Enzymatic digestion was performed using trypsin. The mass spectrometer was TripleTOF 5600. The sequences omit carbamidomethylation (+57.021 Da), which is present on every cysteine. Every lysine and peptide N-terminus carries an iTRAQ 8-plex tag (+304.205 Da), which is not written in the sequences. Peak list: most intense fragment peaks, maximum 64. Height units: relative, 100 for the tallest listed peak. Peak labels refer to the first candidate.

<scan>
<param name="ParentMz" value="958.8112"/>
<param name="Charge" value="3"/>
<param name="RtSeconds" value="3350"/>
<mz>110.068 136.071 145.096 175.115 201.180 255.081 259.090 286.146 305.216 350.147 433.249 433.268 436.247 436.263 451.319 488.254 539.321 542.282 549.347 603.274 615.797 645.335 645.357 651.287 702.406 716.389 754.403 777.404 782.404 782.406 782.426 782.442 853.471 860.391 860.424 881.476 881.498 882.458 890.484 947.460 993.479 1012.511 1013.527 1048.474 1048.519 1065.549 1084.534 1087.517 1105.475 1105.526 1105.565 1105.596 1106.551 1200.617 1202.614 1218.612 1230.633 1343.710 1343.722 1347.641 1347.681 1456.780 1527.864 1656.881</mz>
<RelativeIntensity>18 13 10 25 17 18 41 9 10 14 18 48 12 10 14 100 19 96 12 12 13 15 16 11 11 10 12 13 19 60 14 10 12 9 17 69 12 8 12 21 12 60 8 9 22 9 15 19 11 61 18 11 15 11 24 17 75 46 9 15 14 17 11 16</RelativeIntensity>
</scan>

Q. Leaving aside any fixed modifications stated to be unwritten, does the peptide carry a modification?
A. None to report.

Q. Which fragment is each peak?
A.
y4 488.254
y5 603.274
y8 860.424
y9 947.460
y10 1048.519
y11 1105.526
y12 1218.612
y13 1347.641
b1 433.268
b3 645.357
b4 782.406
b5 881.476
b6 1012.511
b7^2 542.282
b8 1230.633
b9 1343.710
b10 1456.780
b12 1656.881
y2-NH3 286.146
y11-H2O 1087.517
y12-H2O 1200.617
y21-H2O^2 1106.551
b7-H2O 1065.549
int. PDH 350.147
intact tag 305.216

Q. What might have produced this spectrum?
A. QPDHVMAFLLAELGTSGSLDGQQR
Conf.: secure
Also possible: none close

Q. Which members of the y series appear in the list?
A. y4, y5, y8, y9, y10, y11, y12 and y13.

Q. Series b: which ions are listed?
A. b1, b3, b4, b5, b6, b7, b8, b9, b10 and b12.

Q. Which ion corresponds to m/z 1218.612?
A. The peak at m/z 1218.612 belongs to y12, i.e. the last 12 residues (LGTSGSLDGQQR), charge 1+.